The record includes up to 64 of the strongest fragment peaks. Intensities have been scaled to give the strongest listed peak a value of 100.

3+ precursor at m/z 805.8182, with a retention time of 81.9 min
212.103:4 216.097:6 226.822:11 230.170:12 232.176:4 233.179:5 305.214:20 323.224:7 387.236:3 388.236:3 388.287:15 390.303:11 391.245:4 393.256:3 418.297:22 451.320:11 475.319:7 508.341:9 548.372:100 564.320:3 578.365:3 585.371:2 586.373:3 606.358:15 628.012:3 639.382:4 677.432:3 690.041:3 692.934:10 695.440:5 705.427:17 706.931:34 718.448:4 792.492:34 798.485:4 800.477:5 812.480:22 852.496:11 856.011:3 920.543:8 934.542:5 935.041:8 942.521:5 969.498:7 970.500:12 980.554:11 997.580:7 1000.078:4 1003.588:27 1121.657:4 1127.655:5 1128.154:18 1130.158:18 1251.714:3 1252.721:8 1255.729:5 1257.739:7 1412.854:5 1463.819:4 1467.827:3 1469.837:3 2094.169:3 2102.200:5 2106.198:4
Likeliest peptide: [TMTpro]-IGMVFQK[TMTpro]PNPFPK[TMTpro]
P(correct): 0.99
Modifications: a TMTpro tag on the N-terminus, a TMTpro tag on K7 and a TMTpro tag on K13
Monoisotopic mass: 2414.4330 Da
Error: -0.1 ppm
Cleavages seen: 11 of 12
Species: Bdellovibrio bacteriovorus
Measured neutral mass: 2414.433 Da
Residues whose order the peaks leave open: P8-N9
Fragment annotation:
451.320  y1
548.372  y2
695.440  y3
792.492  y4
1003.588  y6
718.448  y7++
856.011  y9++
418.297  b1
475.319  b2
606.358  b3
705.427  b4
852.496  b5
980.554  b6
1412.854  b7
706.931  b7++
812.480  b9++
934.542  b11++
677.432  y3-H2O
388.236  y4-NH3++
390.303  a1
578.365  a3
212.103  int PN
305.214  intact tag
935.041  b11++ isotope

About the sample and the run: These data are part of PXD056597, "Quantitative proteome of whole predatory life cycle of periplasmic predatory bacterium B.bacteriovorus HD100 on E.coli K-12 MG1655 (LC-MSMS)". Biological source: Bdellovibrio bacteriovorus HD100. Digestion enzyme: trypsin. Recorded on Orbitrap Fusion Lumos.